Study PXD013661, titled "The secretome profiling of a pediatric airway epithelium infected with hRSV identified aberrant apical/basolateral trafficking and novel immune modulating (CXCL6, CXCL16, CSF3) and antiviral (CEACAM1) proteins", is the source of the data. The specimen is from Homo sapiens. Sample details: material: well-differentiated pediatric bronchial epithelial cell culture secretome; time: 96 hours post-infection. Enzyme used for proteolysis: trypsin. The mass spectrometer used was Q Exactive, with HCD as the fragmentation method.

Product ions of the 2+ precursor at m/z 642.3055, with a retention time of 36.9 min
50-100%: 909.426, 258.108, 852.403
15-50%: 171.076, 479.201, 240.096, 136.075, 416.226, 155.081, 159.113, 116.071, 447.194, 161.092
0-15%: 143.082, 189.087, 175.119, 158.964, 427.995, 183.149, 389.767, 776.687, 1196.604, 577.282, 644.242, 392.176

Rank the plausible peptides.
- STSVGPLYSGC[+57.0215]R, 99%

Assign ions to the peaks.
175.119 [y1] | 392.176 [y3] | 479.201 [y4] | 852.403 [y7] | 909.426 [y8] | 189.087 [b2] | 171.076 [b2-H2O] | 258.108 [b3-H2O] | 161.092 [a2] | 155.081 [internal GP] | 136.075 [immonium Y]

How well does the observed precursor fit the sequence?
The theoretical value, m/z 642.3061, yields a relative error of -0.9 ppm.